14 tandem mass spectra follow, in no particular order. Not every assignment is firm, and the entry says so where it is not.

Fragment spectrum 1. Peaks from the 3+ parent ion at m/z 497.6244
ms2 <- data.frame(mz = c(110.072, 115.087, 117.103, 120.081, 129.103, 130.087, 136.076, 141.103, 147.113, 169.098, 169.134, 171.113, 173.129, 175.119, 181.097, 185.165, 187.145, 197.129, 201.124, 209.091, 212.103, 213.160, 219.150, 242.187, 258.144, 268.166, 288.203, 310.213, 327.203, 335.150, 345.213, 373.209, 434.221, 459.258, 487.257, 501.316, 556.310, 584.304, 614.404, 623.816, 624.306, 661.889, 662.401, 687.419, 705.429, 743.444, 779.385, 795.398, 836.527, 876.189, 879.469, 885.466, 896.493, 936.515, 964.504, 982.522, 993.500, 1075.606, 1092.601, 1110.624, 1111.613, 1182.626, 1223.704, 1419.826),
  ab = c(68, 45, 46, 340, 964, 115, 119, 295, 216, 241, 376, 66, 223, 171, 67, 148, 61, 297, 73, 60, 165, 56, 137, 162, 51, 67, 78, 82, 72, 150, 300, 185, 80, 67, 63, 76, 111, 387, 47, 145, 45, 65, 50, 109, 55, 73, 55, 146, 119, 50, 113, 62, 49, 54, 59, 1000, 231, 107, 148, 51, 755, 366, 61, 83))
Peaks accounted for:
y1 +K: 147.113
y3 +PT(fo): 373.209
y4 +N: 487.257
y5 +P: 584.304
y8 +STL: 885.466
y9 +P: 982.522
y10 +K: 1110.624
y11 +I: 1223.704
y12 2+ +V: 661.889
y13 +P: 1419.826
b2 +AP: 169.098
b3 +V: 268.166
y1-H2O: 129.103
y1-NH3: 130.087
y2-H2O: 258.144
y9-H2O: 964.504
y10-H2O: 1092.601
a2: 141.103
internal-PVI: 310.213
Proposed peptide: APVIKPSTLPNPT(fo)K
P(correct): 45%
Also possible: APVIKPS(fo)TLPNPTK (25%); APVIKPST(fo)LPNPTK (15%)
The doubt is over which residue is modified.

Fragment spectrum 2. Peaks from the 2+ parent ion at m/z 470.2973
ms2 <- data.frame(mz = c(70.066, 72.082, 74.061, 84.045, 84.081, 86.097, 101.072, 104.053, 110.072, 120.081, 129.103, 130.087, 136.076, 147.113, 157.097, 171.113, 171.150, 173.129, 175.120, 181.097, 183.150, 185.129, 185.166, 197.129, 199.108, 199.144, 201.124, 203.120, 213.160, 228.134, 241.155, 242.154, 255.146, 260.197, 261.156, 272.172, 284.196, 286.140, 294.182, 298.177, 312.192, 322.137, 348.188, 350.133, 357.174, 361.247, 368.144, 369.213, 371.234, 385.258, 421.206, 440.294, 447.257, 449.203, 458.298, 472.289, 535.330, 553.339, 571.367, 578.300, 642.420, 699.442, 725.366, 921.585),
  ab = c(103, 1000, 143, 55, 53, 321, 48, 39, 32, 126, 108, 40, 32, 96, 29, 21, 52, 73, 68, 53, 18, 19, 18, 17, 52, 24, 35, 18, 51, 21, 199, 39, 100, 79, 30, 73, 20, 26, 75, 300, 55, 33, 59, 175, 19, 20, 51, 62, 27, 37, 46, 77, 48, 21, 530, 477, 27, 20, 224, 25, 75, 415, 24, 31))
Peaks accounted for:
y1 +K: 147.113
y2 +I: 260.197
y3 +T: 361.247
y4 +P: 458.298
y6 +AI: 642.420
y7 +G: 699.442
b2 +(fo)-IV: 241.155
b3 +G: 298.177
b4 +A: 369.213
y1-H2O: 129.103
y1-NH3: 130.087
a2: 213.160
internal-VG: 157.097
internal-PT-CO: 171.113
internal-PT-H2O: 181.097
internal-AI: 185.129
internal-PT: 199.108
internal-VGA: 228.134
internal-IPT-H2O: 294.182
internal-IPT: 312.192
immonium P: 70.066
immonium V: 72.082
immonium T: 74.061
immonium K-NH3: 84.081
immonium L/I: 86.097
Proposed peptide: (fo)-IVGAIPTIK
P(correct): 85%

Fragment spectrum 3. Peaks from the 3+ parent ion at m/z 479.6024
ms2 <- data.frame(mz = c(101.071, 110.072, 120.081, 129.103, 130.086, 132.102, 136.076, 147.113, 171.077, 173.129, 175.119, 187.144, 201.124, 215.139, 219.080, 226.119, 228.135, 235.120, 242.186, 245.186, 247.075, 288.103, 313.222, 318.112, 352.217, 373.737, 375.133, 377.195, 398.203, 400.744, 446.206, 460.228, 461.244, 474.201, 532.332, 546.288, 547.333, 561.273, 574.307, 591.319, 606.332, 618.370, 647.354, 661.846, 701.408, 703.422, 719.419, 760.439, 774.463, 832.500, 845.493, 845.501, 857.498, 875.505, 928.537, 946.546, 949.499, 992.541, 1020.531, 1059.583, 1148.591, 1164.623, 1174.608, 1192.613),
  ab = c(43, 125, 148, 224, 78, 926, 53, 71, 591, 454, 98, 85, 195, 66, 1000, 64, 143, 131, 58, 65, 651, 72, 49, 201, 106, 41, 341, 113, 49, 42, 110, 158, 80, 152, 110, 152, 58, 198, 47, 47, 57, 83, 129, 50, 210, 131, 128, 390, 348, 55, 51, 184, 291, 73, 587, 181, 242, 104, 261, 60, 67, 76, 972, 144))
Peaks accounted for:
y1 +L: 132.102
y2 +L: 245.186
b2 +DM: 247.075
b3 +A: 318.112
b4 +G: 375.133
b5 +V: 474.201
b9: 949.499
b10 +A: 1020.531
b11 2+ +A: 546.288
b12 +T: 1192.613
y8-H2O: 832.500
b12-H2O: 1174.608
a2: 219.080
a5: 446.206
a10: 992.541
a12: 1164.623
internal-TL-CO: 187.144
internal-TL: 215.139
internal-AGV: 228.135
internal-PH: 235.120
internal-LK: 242.186
internal-PHAA: 377.195
immonium H: 110.072
Proposed peptide: DMAGVLKPHAATLL
P(correct): 99%

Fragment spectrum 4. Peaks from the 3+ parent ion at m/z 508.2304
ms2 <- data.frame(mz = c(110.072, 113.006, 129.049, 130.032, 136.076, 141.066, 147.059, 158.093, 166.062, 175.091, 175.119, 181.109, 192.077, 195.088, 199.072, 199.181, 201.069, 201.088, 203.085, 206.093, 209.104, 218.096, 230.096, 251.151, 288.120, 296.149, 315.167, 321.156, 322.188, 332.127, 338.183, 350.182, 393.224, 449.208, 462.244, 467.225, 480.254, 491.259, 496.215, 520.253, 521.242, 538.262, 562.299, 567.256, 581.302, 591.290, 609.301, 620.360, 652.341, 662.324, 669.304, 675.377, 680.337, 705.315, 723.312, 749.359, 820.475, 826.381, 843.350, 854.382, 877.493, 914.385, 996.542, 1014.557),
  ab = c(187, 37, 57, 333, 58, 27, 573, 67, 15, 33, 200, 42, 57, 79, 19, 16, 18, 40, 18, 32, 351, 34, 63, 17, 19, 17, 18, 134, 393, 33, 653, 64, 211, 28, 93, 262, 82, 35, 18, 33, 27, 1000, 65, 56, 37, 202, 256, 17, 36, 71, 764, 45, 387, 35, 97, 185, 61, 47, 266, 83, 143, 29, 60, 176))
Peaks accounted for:
y1 +R: 175.119
y2 +Y: 338.183
y3 +E: 467.225
y4 +A: 538.262
y5 +M: 669.304
y6 +C(pam): 843.350
y7 +A: 914.385
b2 +AH: 209.104
b3 +I: 322.188
b4 +A: 393.224
b5 +S: 480.254
b6 +E: 609.301
b7 +A: 680.337
b8 +C(pam): 854.382
y1-NH3: 158.093
y2-NH3: 321.156
y4-H2O: 520.253
b5-H2O: 462.244
b6-H2O: 591.290
b6-H2O 2+: 296.149
b7-H2O: 662.324
a2: 181.109
a6: 581.302
a7: 652.341
internal-MA-CO: 175.091
internal-EA: 201.088
internal-MA: 203.085
internal-HI: 251.151
internal-ASE: 288.120
internal-MAE: 332.127
immonium H: 110.072
immonium Y: 136.076
Proposed peptide: AHIASEAC(pam)MAEYR
P(correct): 90%

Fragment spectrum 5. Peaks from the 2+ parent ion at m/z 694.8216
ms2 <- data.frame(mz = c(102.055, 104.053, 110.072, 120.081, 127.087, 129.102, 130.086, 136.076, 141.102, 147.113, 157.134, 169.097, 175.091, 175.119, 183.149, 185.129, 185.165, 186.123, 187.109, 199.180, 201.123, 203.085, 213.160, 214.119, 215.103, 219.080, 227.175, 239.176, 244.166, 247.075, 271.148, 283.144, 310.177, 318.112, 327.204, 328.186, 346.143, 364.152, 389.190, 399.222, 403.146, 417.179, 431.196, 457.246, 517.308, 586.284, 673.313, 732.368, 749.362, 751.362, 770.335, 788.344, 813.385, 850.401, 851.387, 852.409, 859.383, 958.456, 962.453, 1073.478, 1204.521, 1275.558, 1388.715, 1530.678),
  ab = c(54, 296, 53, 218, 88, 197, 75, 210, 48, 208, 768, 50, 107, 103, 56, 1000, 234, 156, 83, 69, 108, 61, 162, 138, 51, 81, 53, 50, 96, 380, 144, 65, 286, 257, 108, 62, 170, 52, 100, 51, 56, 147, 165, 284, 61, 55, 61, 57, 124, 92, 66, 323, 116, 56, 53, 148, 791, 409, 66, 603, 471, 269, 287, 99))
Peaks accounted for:
y1 +K: 147.113
y2 +Y: 310.177
y3 +F: 457.246
y4 +E: 586.284
y5 +S: 673.313
y6 +S(fo): 788.344
y7 +A: 859.383
y8 +V: 958.456
y9 +D: 1073.478
y10 +M: 1204.521
y11 +A: 1275.558
b2 +IA: 185.129
b4 +MD: 431.196
y1-H2O: 129.102
y1-NH3: 130.086
y6-H2O: 770.335
a2: 157.134
internal-AM-CO: 175.091
internal-DV-CO: 187.109
internal-AM: 203.085
internal-DV: 215.103
internal-MD-CO: 219.080
internal-MD: 247.075
internal-AMD: 318.112
internal-MDV: 346.143
internal-SEF: 364.152
internal-AS(fo)SE: 403.146
internal-AMDV: 417.179
immonium E: 102.055
immonium M: 104.053
immonium F: 120.081
immonium Y: 136.076
Proposed peptide: IAMDVAS(fo)SEFYK
P(correct): 80%
Also possible: IAMDVASS(fo)EFYK (10%)
The doubt is over which residue is modified.

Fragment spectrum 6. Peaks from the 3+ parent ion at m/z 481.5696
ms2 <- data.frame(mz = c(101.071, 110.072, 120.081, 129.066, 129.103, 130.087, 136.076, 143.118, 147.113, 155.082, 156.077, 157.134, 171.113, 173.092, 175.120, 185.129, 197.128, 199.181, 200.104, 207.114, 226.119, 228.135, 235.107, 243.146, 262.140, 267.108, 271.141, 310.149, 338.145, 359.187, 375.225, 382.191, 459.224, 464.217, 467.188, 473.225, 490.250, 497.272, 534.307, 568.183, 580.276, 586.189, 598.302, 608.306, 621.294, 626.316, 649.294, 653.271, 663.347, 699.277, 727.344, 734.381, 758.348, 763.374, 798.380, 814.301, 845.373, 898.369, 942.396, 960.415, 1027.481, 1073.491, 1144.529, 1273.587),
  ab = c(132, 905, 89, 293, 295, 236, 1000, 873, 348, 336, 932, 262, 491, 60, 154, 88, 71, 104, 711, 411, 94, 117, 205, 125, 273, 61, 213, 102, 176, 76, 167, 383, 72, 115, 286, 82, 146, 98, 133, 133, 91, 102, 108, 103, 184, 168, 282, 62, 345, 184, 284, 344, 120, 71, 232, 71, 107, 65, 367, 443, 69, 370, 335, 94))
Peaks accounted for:
y1 +K: 147.113
y2 +D: 262.140
y3 +I: 375.225
y4 +D: 490.250
y5 +M: 621.294
y6 +H: 758.348
y7 +S: 845.373
y8 +S(fo): 960.415
y9 +I: 1073.491
y10 +A: 1144.529
b2 +VA: 171.113
b3 +G: 228.135
y1-H2O: 129.103
y1-NH3: 130.087
y4-NH3: 473.225
y8-H2O: 942.396
a2: 143.118
internal-AGA: 200.104
internal-AGAA: 271.141
immonium H: 110.072
Proposed peptide: VAGAAIS(fo)SHMDIDK
P(correct): 75%
Also possible: VAGAAISS(fo)HMDIDK (15%)
The doubt is over which residue is modified.

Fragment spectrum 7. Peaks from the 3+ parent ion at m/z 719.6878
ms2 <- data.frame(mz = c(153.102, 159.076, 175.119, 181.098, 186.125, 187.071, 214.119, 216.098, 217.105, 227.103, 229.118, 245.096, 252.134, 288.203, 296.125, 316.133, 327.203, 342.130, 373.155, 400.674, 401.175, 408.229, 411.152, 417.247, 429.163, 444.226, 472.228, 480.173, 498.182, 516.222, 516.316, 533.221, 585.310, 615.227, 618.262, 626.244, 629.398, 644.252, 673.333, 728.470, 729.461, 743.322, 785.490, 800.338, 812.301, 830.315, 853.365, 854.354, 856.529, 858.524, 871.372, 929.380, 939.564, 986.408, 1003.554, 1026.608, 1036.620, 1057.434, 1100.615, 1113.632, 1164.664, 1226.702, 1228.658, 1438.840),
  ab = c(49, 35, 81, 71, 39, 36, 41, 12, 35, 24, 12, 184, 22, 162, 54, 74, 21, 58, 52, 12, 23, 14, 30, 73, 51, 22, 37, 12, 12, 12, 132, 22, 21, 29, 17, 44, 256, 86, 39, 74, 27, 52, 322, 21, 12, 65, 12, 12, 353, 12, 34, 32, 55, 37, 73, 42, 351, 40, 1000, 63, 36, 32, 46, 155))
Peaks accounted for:
y1 +R: 175.119
y2 +L: 288.203
y3 +E: 417.247
y4 +V: 516.316
y5 +L: 629.398
y6 +V: 728.470
y7 +G: 785.490
y8 +A: 856.529
y9 +M(ox): 1003.554
y10 +P: 1100.615
b2 +AD: 187.071
b6: 615.227
b8 +SQ: 830.315
b9 +V: 929.380
b10 +G: 986.408
b11 +A: 1057.434
y9-CH4SO: 939.564
y10-CH4SO: 1036.620
b8-H2O: 812.301
a2: 159.076
internal-SQ: 216.098
internal-VE: 229.118
internal-PM(ox): 245.096
internal-APM(ox): 316.133
internal-GAPM(ox): 373.155
internal-DPTD: 429.163
internal-PM(ox)AGVL: 585.310
internal-PTDS(fo)SQ: 644.252
Proposed peptide: ADPTDS(fo)SQVGAPM(ox)AGVLVELR
P(correct): 45%
Also possible: ADPT(fo)DSSQVGAPM(ox)AGVLVELR (25%); (fo)-ADPTDSSQVGAPM(ox)AGVLVELR (10%)
The doubt is over which residue is modified.

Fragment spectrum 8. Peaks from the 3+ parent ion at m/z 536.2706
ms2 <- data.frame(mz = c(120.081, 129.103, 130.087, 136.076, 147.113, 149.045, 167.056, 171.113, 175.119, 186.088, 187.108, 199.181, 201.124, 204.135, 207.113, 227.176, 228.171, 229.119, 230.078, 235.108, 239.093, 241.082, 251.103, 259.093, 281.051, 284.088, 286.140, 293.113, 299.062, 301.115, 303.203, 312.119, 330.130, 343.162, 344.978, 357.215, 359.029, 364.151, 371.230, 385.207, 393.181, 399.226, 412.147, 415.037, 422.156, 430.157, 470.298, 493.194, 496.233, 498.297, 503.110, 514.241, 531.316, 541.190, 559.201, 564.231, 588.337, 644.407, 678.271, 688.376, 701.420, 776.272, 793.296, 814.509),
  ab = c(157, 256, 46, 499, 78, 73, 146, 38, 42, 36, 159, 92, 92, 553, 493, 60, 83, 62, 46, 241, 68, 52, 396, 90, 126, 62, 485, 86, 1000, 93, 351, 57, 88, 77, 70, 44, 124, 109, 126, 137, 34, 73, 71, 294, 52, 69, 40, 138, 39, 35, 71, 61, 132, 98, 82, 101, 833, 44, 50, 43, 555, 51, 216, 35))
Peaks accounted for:
y1 +K(cam): 204.135
y2 +V: 303.203
y4 +DI: 531.316
y5 +G: 588.337
y6 +L: 701.420
y7 +L: 814.509
b2 +AY: 235.108
b3 +E: 364.151
b4 +E: 493.194
b5 +A: 564.231
b6 +N: 678.271
b7 +D: 793.296
y1-NH3: 187.108
b7-NH3: 776.272
a2: 207.113
internal-LG: 171.113
internal-AN: 186.088
internal-LL-CO: 199.181
internal-DL-CO: 201.124
internal-LL: 227.176
internal-DL: 229.119
internal-ND: 230.078
internal-EE-H2O: 241.082
internal-EE: 259.093
internal-LGD: 286.140
internal-YE: 293.113
internal-AND: 301.115
internal-EEA-H2O: 312.119
internal-EEA: 330.130
internal-NDL: 343.162
internal-GDIV: 385.207
internal-DLLG: 399.226
internal-YEE: 422.156
internal-EAND: 430.157
immonium Y: 136.076
Proposed peptide: AYEEANDLLGDIVK(cam)
P(correct): 50%
Also possible: AYEEANDLLGD(cam)IVK (20%)
The doubt is over which residue is modified.

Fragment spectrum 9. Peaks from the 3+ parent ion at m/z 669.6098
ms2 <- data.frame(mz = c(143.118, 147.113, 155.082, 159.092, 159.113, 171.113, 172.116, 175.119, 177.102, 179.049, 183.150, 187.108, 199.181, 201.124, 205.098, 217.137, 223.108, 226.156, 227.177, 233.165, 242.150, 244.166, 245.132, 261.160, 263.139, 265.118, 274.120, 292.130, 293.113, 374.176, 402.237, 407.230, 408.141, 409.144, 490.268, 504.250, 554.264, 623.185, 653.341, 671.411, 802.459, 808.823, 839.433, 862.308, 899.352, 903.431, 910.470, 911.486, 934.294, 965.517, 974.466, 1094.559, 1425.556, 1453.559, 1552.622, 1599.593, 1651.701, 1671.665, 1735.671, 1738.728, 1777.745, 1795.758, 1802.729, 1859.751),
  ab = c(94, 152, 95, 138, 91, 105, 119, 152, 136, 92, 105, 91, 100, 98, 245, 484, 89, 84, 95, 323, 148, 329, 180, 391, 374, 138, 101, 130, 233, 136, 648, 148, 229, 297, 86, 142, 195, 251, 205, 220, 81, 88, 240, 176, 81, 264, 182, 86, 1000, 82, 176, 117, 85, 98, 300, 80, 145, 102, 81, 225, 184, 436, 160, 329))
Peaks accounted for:
y1 +K: 147.113
y2 +P: 244.166
y3 +Y: 407.230
y4 +M(ox): 554.264
y7 +SYV: 903.431
y8 +A: 974.466
y13 2+: 808.823
y15 +SV: 1802.729
y16 +G: 1859.751
b2 +FG: 205.098
b3 +S: 292.130
b8: 934.294
b13: 1453.559
y2-H2O: 226.156
y4-CH4SO: 490.268
y7-CH4SO: 839.433
y8-CH4SO: 910.470
y13-NH3: 1599.593
y14-CH4SO: 1651.701
y15-CH4SO: 1738.728
y16-CH4SO: 1795.758
b3-H2O: 274.120
a2: 177.102
Proposed peptide: FGSVTEC(cam)DVASYVM(ox)YPK and a calcium ion in place of two protons (+37.947 Da), position not fixed by the fragments
P(correct): 90%

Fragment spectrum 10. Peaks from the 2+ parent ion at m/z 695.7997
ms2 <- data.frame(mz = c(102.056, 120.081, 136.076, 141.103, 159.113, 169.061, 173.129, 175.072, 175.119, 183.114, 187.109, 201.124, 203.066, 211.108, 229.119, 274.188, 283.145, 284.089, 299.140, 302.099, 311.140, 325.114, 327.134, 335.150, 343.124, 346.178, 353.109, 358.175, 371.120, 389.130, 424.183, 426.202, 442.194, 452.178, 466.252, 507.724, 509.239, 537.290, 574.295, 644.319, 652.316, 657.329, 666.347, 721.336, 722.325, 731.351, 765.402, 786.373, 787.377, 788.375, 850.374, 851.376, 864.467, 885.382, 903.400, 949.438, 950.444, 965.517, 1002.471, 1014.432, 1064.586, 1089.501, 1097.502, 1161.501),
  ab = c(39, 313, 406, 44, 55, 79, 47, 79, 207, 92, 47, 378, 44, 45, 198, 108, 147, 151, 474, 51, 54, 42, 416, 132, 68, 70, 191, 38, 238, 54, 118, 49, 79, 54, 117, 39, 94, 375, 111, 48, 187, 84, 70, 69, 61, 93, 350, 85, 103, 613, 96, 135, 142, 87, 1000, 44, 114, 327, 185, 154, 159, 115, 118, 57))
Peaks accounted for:
y1 +R: 175.119
y2 +C(cam): 335.150
y5 +D(-h2o)LV: 644.319
y6 +S: 731.351
y7 +G: 788.375
y8 +D: 903.400
y9 +V: 1002.471
y10 +S: 1089.501
b3 +EGD: 302.099
b4 +S: 389.130
y8-H2O: 885.382
b2-H2O: 169.061
b3-H2O: 284.089
b4-H2O: 371.120
a1: 102.056
Proposed peptide: EGDSVDGSD(-h2o)LVC(cam)R
P(correct): 85%

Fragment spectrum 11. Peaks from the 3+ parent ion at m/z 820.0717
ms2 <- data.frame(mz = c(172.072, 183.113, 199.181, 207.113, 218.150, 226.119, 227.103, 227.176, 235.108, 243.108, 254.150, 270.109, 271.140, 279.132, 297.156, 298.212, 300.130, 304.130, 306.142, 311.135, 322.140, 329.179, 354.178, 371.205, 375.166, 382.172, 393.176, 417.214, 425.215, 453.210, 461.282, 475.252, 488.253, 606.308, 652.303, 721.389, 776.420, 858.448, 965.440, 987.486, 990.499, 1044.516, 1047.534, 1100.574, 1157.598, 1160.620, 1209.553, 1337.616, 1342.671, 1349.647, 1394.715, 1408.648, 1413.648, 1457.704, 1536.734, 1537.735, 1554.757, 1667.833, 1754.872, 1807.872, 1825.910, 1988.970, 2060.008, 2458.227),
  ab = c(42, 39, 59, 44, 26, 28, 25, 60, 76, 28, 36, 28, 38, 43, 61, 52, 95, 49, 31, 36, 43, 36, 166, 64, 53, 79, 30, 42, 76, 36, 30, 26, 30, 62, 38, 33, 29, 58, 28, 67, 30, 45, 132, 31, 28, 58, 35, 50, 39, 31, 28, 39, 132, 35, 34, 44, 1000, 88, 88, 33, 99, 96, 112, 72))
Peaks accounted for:
y2 +AK: 218.150
y4 +EQ: 475.252
y6 +FV: 721.389
y7 +H: 858.448
y8 +E(cam): 1044.516
y9 +I: 1157.598
y11 +NA: 1342.671
y12 +D: 1457.704
y13 +P: 1554.757
y14 +L: 1667.833
y15 +S: 1754.872
y16 +A: 1825.910
y17 +Y: 1988.970
y18 +A: 2060.008
b3 +GAN: 243.108
b4 +G: 300.130
y3-NH3: 329.179
y10-NH3 2+: 606.308
y13-H2O: 1536.734
y13-NH3: 1537.735
b5-NH3: 382.172
b6-NH3: 453.210
internal-NG: 172.072
internal-AY-CO: 207.113
internal-AY: 235.108
internal-NGV: 271.140
internal-YAS-H2O: 304.130
internal-AYA: 306.142
internal-YAS: 322.140
internal-AYAS: 393.176
Proposed peptide: GANGVAYASLPDNAIE(cam)HFVEQAK
P(correct): 60%
Also possible: GANGVAYASLPD(cam)NAIEHFVEQAK (5%)
The doubt is over which residue is modified.

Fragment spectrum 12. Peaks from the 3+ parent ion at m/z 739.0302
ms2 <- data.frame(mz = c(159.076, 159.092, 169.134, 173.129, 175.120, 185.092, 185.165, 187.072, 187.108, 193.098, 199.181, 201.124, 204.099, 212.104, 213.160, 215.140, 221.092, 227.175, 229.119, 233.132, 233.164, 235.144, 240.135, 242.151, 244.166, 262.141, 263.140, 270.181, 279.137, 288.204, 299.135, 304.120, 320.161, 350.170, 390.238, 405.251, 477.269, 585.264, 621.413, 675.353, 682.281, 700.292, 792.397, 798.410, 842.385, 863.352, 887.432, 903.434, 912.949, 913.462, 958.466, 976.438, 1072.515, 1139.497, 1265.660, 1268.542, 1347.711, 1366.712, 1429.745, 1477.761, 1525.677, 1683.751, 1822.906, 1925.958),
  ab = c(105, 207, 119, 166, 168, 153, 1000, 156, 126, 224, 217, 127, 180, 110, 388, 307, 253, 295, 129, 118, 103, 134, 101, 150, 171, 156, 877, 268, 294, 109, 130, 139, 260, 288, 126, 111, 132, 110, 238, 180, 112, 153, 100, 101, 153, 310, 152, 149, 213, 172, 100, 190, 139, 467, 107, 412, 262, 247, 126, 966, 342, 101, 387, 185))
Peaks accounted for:
y2 +DK: 262.141
y5 +HAD: 585.264
y6 +S(fo): 700.292
y7 +Y: 863.352
y8 +L: 976.438
y9 +Y: 1139.497
y10 +E: 1268.542
y13 +GTV: 1525.677
y15 +SA: 1683.751
y15 2+: 842.385
b2 +LV: 213.160
b3 +G: 270.181
y6-H2O: 682.281
a2: 185.165
internal-VGY: 320.161
internal-YVS: 350.170
Proposed peptide: LVGYVSAGTVEYLYS(fo)HADDK
P(correct): 90%

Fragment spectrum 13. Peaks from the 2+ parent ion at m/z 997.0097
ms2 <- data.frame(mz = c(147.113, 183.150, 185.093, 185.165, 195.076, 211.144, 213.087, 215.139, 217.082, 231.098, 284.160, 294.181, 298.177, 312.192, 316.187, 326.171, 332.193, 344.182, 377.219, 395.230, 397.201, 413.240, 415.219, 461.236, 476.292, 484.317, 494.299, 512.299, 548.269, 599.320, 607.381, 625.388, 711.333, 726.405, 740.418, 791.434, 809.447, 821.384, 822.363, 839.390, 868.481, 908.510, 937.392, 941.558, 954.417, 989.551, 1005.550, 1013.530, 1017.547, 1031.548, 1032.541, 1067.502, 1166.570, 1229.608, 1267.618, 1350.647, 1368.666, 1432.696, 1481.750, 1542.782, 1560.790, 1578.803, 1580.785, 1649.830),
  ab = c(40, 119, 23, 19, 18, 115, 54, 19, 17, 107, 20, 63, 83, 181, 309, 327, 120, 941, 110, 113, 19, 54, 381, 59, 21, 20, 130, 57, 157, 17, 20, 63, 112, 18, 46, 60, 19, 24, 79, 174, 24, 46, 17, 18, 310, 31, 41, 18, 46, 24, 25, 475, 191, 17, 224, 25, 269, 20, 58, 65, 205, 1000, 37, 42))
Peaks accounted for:
y1 +K: 147.113
y3 +GQ: 332.193
y4 +E: 461.236
y5 +S: 548.269
y6 +Y: 711.333
y7 +Q: 839.390
y8 +D: 954.417
y9 +I: 1067.502
y10 +V: 1166.570
y11 +T: 1267.618
y12 +T: 1368.666
y13 +L: 1481.750
y14 +P: 1578.803
y15 +A: 1649.830
b2 +(fo)-TT: 231.098
b3 +L: 344.182
b4 +A: 415.219
b7 +PLT: 726.405
y7-H2O: 821.384
y7-NH3: 822.363
y8-NH3: 937.392
y12-H2O: 1350.647
y14-H2O: 1560.790
b2-H2O: 213.087
b3-H2O: 326.171
b8-H2O: 809.447
b9-H2O: 908.510
a3: 316.187
internal-PL-CO: 183.150
internal-PL: 211.144
internal-TL: 215.139
internal-SE: 217.082
internal-PLT-H2O: 294.181
internal-PLT: 312.192
internal-PLTT: 413.240
internal-PLTTVI: 625.388
Proposed peptide: (fo)-TTLAPLTTVIDQYSEGQK
P(correct): 70%
Also possible: T(fo)TLAPLTTVIDQYSEGQK (10%); TT(fo)LAPLTTVIDQYSEGQK (10%)
The doubt is over which residue is modified.

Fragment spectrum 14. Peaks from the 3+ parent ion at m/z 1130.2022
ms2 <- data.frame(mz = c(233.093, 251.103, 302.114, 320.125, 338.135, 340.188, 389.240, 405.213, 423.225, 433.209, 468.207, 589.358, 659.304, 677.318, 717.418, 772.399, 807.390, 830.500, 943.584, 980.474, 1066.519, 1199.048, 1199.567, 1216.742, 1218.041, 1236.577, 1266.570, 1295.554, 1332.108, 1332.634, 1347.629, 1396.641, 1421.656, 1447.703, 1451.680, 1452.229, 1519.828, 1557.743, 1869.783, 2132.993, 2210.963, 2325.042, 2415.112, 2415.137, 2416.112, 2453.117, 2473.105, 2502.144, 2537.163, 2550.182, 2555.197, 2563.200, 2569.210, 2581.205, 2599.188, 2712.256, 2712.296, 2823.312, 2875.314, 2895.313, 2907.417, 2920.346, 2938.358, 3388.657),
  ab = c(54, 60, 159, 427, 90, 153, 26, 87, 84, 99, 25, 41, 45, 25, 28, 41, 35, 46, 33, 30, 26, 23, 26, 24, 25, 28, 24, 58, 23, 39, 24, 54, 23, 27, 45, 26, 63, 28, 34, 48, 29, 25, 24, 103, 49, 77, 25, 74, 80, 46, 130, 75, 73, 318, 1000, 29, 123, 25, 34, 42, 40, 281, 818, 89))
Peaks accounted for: none
Proposed peptide: none found

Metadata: The analysed material came from Sordaria macrospora. The study establishes TurboID-based proximity labeling (BioID) in the filamentous fungus Sordaria macrospora, using the STRIPAK complex interactor SCI1 as bait. Four biological replicates of a deletion strain complemented with SCI1-TurboID and four of a control strain expressing free TurboID were biotin-boosted, and biotinylated proteins were affinity-enriched and quantified label-free. The proteins underwent trypsin digestion. The instrument used was Q Exactive HF. Note that fragments of known charge are reported as if singly charged.